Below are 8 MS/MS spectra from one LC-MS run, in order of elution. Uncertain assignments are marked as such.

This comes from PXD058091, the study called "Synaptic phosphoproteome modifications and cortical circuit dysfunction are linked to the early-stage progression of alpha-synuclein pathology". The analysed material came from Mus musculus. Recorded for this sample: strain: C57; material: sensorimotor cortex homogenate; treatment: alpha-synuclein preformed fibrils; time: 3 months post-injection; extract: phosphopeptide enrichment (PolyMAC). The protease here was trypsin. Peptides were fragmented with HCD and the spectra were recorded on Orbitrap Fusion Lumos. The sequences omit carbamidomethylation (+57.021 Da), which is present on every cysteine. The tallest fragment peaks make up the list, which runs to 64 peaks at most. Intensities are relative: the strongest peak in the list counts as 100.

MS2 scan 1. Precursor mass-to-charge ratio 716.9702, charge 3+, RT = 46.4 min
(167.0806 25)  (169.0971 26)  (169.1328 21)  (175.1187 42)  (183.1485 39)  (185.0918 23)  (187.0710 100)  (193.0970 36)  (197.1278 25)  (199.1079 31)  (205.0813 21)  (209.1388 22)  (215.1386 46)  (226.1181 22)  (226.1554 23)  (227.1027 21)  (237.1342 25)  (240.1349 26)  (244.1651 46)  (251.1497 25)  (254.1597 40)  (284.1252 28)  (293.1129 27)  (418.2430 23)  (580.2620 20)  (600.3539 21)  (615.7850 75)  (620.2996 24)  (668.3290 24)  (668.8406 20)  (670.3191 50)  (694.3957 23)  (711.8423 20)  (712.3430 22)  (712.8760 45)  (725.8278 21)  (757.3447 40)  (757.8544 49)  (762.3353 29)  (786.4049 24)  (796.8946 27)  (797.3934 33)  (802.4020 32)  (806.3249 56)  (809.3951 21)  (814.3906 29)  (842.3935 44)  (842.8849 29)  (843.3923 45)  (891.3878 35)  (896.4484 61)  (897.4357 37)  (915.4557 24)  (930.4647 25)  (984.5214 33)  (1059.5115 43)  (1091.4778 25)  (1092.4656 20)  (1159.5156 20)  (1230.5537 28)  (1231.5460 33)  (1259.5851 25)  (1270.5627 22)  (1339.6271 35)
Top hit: RPWPQHQCS(+79.97)APADLGYEG
Chance of being right: 90%
Other contenders: none in contention
Error: +0.2 ppm
Protein: Protein phosphatase 1E (Ppm1e, Q80TL0)
Protein positions: 524-541
Measured neutral mass: 2147.889 Da
Order not fixed by the main ion series: R1-P2, W3-H6, C8-D13, L14-G15, E17-G18
Explained peaks: 205.0813 -> y_2 +EG; 254.1597 -> b_2 +RP; 802.4020 -> b_6; 930.4647 -> b_7 +Q; 806.3249 -> b_13++; 891.3878 -> b_15++ +LG; 187.0710 -> y_2-H2O; 237.1342 -> b_2-NH3; 1159.5156 -> b_9-H3PO4; 580.2620 -> b_9-H3PO4++; 1230.5537 -> b_10-H3PO4; 615.7850 -> b_10-H3PO4++; 757.3447 -> b_13-H3PO4++; 842.3935 -> b_15-H3PO4++; 240.1349 -> int APA; 284.1252 -> int PAD

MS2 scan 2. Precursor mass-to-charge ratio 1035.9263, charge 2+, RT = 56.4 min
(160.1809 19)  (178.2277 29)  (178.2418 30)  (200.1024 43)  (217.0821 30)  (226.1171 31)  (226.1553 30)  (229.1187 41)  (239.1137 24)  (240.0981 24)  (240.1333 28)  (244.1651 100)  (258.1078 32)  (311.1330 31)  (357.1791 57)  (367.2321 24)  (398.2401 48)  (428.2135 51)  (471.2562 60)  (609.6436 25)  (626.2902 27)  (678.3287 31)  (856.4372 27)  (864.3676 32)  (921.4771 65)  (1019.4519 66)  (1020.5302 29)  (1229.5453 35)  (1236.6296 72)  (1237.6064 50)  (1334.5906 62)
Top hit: VEQALSEVAS(+79.97)S(+79.97)LQSS(+79.97)APK
Chance of being right: 30%
Other contenders: VEQALSEVAS(+79.97)S(+79.97)LQS(+79.97)SAPK (prob. 20%); VEQALS(+79.97)EVAS(+79.97)SLQSS(+79.97)APK (prob. 15%); VEQALS(+79.97)EVAS(+79.97)SLQS(+79.97)SAPK (prob. 10%); other (prob. 25%)
The site of the modification is ambiguous.
Measured neutral mass: 2069.838 Da
Explained peaks, taking the likeliest candidate: 244.1651 -> y_2 +PK; 229.1187 -> b_2 +VE; 357.1791 -> b_3 +Q; 428.2135 -> b_4 +A; 856.4372 -> b_8; 226.1553 -> y_2-H2O; 471.2562 -> y_5-H3PO4

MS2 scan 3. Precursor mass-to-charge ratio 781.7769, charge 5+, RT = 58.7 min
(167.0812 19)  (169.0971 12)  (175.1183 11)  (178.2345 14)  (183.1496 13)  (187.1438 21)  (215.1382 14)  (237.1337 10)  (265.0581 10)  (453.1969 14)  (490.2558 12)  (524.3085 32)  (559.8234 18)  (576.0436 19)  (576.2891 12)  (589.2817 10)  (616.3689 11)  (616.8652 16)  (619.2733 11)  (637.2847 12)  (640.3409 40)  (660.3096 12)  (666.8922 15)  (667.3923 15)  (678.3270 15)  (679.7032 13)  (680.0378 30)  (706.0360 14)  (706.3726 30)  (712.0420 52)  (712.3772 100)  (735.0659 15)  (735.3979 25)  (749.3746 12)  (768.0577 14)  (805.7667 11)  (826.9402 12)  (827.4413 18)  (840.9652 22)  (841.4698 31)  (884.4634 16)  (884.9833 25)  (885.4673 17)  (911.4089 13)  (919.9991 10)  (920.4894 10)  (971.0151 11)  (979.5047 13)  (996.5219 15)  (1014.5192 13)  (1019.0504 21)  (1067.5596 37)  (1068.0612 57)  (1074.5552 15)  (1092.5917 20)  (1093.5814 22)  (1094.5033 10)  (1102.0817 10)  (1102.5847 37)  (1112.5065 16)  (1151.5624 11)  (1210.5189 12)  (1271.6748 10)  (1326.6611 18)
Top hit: IAKT(+79.97)PS(+79.97)PPEEPSPLPS(+79.97)PTASPNHTLAPASPAPVRPR
Chance of being right: 60%
Other contenders: IAKT(+79.97)PSPPEEPS(+79.97)PLPS(+79.97)PTASPNHTLAPASPAPVRPR (prob. 10%); IAKT(+79.97)PS(+79.97)PPEEPS(+79.97)PLPSPTASPNHTLAPASPAPVRPR (prob. 10%); IAKTPS(+79.97)PPEEPS(+79.97)PLPS(+79.97)PTASPNHTLAPASPAPVRPR (prob. 5%); other (prob. 15%)
The site of the modification is ambiguous.
Measured neutral mass: 3903.848 Da
Explained peaks, taking the likeliest candidate: 175.1183 -> y_1 +R; 524.3085 -> y_10++; 559.8234 -> y_11++ +A; 616.3689 -> y_12++ +L; 666.8922 -> y_13++ +T; 840.9652 -> y_16++ +PNH; 919.9991 -> y_18++ +AS; 1019.0504 -> y_20++ +PT; 679.7032 -> y_20+++; 1102.0817 -> y_22-H3PO4++; 660.3096 -> b_6-H3PO4; 1112.5065 -> b_10-H3PO4; 616.8652 -> y_12++ iso1; 667.3923 -> y_13++ iso1; 680.0378 -> y_20+++ iso1; 841.4698 -> y_16++ iso1

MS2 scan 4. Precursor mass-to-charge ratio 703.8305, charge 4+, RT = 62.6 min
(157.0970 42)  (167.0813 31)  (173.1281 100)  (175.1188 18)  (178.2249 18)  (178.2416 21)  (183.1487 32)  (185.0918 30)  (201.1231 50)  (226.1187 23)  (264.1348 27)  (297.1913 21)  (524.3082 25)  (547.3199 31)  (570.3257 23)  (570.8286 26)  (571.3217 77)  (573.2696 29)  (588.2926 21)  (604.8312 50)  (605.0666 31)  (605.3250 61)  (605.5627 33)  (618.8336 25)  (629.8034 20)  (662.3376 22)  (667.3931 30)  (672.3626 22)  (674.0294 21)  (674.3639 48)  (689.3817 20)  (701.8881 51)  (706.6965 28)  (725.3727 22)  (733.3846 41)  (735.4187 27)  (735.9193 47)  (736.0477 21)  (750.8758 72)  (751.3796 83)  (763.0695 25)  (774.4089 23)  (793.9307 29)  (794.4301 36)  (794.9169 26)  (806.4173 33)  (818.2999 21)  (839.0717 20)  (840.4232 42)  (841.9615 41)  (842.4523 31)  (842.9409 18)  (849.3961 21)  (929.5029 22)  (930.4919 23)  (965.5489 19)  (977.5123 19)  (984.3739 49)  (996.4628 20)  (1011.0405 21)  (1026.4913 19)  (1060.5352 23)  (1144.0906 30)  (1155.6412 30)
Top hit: LSPAKS(+79.97)PSLS(+79.97)PSPPS(+79.97)PIEKTPLGER
Chance of being right: 50%
Other contenders: LSPAKSPS(+79.97)LS(+79.97)PSPPS(+79.97)PIEKTPLGER (prob. 20%); LSPAKS(+79.97)PS(+79.97)LSPSPPS(+79.97)PIEKTPLGER (prob. 10%); other (prob. 20%)
The site of the modification is ambiguous.
Measured neutral mass: 2811.293 Da
Explained peaks, taking the likeliest candidate: 175.1188 -> y_1 +R; 571.3217 -> y_5; 672.3626 -> y_6 +T; 929.5029 -> y_8 +EK; 570.3257 -> y_10++ +PI; 750.8758 -> y_13++ +PPS(+79.97); 201.1231 -> b_2 +LS; 604.8312 -> y_11-H3PO4++; 701.8881 -> y_13-H3PO4++; 793.9307 -> y_15-H3PO4++; 173.1281 -> a_2; 297.1913 -> int PAK; 570.8286 -> y_10++ iso1; 751.3796 -> y_13++ iso1; 794.4301 -> y_15-H3PO4++ iso1

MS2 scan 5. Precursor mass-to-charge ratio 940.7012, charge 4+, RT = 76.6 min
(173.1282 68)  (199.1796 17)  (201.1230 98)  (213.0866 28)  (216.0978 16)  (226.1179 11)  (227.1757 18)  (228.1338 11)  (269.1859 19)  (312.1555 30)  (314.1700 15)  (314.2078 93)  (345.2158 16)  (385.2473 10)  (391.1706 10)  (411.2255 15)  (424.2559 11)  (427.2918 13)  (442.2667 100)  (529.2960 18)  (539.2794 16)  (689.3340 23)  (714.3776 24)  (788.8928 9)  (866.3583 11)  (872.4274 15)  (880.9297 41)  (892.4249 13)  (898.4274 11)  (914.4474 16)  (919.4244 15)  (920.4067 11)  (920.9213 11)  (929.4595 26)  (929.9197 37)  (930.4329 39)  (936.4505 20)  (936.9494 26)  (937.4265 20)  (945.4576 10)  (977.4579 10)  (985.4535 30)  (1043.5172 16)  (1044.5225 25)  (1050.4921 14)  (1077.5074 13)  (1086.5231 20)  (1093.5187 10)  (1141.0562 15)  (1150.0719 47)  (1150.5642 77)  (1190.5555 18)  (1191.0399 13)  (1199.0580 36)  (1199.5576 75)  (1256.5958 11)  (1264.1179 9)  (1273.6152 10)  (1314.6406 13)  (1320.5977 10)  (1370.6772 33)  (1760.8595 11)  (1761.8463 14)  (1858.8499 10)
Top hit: SLLLADSNGYTNLPDVVQ(+0.98)PS(+79.97)HSPTENSKGQSPPTK
Chance of being right: 30%
Other contenders: SLLLADSNGYTNLPDVVQPSHS(+79.97)PTENSKGQSPPTK selected as M+1 (prob. 30%); SLLLADSN(+0.98)GYTNLPDVVQPS(+79.97)HSPTENSKGQSPPTK (prob. 20%); SLLLADSNGYTN(+0.98)LPDVVQPS(+79.97)HSPTENSKGQSPPTK (prob. 5%); other (prob. 15%)
Protein: Misshapen-like kinase 1 (Mink1, Q9JM52)
Protein positions: 873-907
Measured neutral mass: 3758.776 Da
Explained peaks, taking the likeliest candidate: 345.2158 -> y_3 +PTK; 442.2667 -> y_4 +P; 529.2960 -> y_5 +S; 714.3776 -> y_7 +GQ; 1273.6152 -> y_12; 1370.6772 -> y_13 +P; 1858.8499 -> y_17; 929.9197 -> y_17++; 1093.5187 -> y_20++ +VVQ(+0.98); 1199.5576 -> y_22++ +PD; 201.1230 -> b_2 +SL; 314.2078 -> b_3 +L; 427.2918 -> b_4 +L; 424.2559 -> y_4-H2O; 1256.5958 -> y_12-NH3; 788.8928 -> y_15-H2O++; 1760.8595 -> y_17-H3PO4; 880.9297 -> y_17-H3PO4++; 920.9213 -> y_17-H2O++; 945.4576 -> y_18-H3PO4++; 985.4535 -> y_18-H2O++; 1044.5225 -> y_20-H3PO4++; 1150.5642 -> y_22-H3PO4++; 1190.5555 -> y_22-H2O++; 1191.0399 -> y_22-NH3++; 1264.1179 -> y_24-H3PO4++; 1314.6406 -> y_25-H3PO4++; 173.1282 -> a_2; 936.4505 -> p-NH3++++; 199.1796 -> int LL-CO; 213.0866 -> int PD; 216.0978 -> int TN; 227.1757 -> int LL; 228.1338 -> int NL; 312.1555 -> int PDV; 314.1700 -> int DVV; 411.2255 -> int PDVV

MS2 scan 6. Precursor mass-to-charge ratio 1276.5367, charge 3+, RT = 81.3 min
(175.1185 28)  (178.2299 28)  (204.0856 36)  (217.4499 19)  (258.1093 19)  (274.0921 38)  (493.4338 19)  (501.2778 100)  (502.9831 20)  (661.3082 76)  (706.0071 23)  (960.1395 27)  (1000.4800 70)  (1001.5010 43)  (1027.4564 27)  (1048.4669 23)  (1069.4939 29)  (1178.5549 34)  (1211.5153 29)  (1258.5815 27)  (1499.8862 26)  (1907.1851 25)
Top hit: GAEQDNPNQYSWGENYAASSGLMSTS(+79.97)PELCPTQR selected as M+2
Chance of being right: 50%
Other contenders: other (prob. 50%)
Measured neutral mass: 3826.588 Da (M+2 peak)
Explained peaks: 175.1185 -> y_1 +R; 501.2778 -> y_4 +PTQ; 661.3082 -> y_5 +C; 1000.4800 -> y_8 +PEL; 258.1093 -> b_3 +GAE

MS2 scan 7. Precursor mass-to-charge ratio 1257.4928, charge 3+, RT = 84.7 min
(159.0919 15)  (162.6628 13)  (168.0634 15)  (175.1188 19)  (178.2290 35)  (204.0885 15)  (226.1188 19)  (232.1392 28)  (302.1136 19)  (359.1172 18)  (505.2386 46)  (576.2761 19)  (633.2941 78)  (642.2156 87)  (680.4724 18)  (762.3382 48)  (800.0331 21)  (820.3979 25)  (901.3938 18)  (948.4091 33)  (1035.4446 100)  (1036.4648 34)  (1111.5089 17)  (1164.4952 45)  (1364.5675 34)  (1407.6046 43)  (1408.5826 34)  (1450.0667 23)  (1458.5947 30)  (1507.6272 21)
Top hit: S(+79.97)SDSWDVWGSGSASNNKNSN(+0.98)SDGWESWEGASGEGR
Chance of being right: 10%
Other contenders: S(+79.97)SDSWDVWGSGSASNNKN(+0.98)SNSDGWESWEGASGEGR (prob. 10%); S(+79.97)SDSWDVWGSGSASNN(+0.98)KNSNSDGWESWEGASGEGR (prob. 10%); S(+79.97)SDSWDVWGSGSASN(+0.98)NKNSNSDGWESWEGASGEGR (prob. 10%); other (prob. 60%)
Measured neutral mass: 3769.457 Da
Explained peaks, taking the likeliest candidate: 175.1188 -> y_1 +R; 232.1392 -> y_2 +G; 505.2386 -> y_5 +SGE; 576.2761 -> y_6 +A; 633.2941 -> y_7 +G; 762.3382 -> y_8 +E; 948.4091 -> y_9 +W; 1035.4446 -> y_10 +S; 1164.4952 -> y_11 +E; 1407.6046 -> y_13 +GW; 1364.5675 -> y_27++; 359.1172 -> b_4-H3PO4; 302.1136 -> int WD; 159.0919 -> imm W

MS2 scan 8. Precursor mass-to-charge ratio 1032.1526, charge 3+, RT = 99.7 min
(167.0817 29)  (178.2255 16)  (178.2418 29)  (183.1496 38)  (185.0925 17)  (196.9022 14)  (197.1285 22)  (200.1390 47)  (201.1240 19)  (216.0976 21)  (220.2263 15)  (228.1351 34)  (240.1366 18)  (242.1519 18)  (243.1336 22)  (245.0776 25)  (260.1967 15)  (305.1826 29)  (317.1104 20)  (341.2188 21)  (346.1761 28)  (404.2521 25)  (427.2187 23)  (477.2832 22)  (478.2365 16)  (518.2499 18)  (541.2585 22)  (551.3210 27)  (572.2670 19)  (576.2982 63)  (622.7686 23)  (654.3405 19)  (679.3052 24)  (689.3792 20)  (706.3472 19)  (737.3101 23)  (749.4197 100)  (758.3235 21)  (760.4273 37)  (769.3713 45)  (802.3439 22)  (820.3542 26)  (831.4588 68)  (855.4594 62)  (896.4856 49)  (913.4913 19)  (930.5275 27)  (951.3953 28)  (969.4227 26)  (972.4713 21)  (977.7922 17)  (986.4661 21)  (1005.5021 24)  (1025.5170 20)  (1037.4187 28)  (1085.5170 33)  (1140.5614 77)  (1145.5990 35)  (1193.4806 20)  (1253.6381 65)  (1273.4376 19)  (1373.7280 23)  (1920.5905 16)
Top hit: S(+79.97)YSSSSGSLMPSLENLDLSQVAAISNDLK selected as M+1
Chance of being right: 25%
Other contenders: SYSS(+79.97)SSGSLMPSLENLDLSQVAAISNDLK selected as M+1 (prob. 10%); SYS(+79.97)SSSGSLMPSLENLDLSQVAAISNDLK selected as M+1 (prob. 10%); SYSSS(+79.97)SGSLMPSLENLDLSQVAAISNDLK selected as M+1 (prob. 10%); other (prob. 45%)
The site of the modification is ambiguous.
Measured neutral mass: 3093.436 Da (M+1 peak)
Explained peaks, taking the likeliest candidate: 260.1967 -> y_2 +LK; 576.2982 -> y_5 +SND; 689.3792 -> y_6 +I; 760.4273 -> y_7 +A; 831.4588 -> y_8 +A; 930.5275 -> y_9 +V; 1373.7280 -> y_13; 913.4913 -> y_9-NH3